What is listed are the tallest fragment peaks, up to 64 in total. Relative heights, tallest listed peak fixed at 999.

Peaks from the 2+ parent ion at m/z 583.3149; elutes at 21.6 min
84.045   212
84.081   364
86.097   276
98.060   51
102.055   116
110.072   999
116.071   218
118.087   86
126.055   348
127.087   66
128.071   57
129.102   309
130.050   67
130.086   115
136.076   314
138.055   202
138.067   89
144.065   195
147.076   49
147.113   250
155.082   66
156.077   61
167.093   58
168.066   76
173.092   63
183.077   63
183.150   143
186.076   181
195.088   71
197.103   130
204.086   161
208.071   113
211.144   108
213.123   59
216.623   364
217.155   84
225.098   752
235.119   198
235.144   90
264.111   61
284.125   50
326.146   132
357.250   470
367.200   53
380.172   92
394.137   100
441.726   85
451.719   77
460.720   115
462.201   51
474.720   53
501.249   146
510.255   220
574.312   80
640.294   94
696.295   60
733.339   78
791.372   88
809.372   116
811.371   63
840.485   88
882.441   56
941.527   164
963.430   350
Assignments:
* 147.113 = y(1) +K
* 357.250 = y(3) +PI
* 840.485 = y(8)
* 941.527 = y(9) +T
* 225.098 = b(2) +SH
* 326.146 = b(3) +T
* 696.295 = b(7)
* 809.372 = b(8) +I
* 129.102 = y(1)-H2O
* 130.086 = y(1)-NH3
* 791.372 = b(8)-H2O
* 197.103 = a(2)
* 574.312 = precursor-H2O^2
* 183.150 = IP-CO internal
* 211.144 = IP internal
* 284.125 = PEG internal
* 84.045 = imm(E-H2O)
* 84.081 = imm(K-NH3)
* 86.097 = imm(L/I)
* 102.055 = imm(E)
* 110.072 = imm(H)
Candidates, best first:
* SHTSPEGIPIK [99%]
PTMs: none
Monoisotopic mass: 1164.6139 Da
Intensity explained: 49%
Backbone bonds with an ion: 5 of 10
Neutral mass: 1164.615 Da
Order not fixed by the main ion series: S1-H2, S4-G7, P9-I10

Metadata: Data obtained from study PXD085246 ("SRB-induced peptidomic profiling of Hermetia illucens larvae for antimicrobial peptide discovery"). The sample analysed here came from Hermetia illucens. Whole larvae collected 24 h after injection were ground in liquid nitrogen and lysed in 8 M urea with protease inhibitor, sonicated and centrifuged; peptides were collected by ultrafiltration and analysed by EASY-nLC 1200 nanoLC-MS/MS on a Q Exactive HF-X. Conditions of this sample: material: whole larvae; time: fifth-instar larvae, 24 h after challenge; treatment: untreated control; extract: 8 M urea lysate, ultrafiltration filtrate (peptides). Measurement was carried out with no protease digestion. The measurements used Q Exactive HF-X as the mass spectrometer and HCD for fragmentation.